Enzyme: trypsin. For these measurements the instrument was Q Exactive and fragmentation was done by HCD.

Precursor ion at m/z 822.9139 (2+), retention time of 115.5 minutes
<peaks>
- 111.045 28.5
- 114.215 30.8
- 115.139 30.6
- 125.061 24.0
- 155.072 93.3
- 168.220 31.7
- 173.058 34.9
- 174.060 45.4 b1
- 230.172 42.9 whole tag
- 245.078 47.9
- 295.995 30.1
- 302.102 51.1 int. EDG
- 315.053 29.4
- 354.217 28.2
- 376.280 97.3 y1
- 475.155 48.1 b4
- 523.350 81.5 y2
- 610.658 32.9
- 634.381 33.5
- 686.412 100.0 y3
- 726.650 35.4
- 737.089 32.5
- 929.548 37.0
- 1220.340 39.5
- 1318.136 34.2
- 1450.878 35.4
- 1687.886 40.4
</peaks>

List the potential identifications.
[Acetyl]-MEDGELIEYFK[TMT6plex] (prob. 0.99)

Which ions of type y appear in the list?
y1, y2 and y3.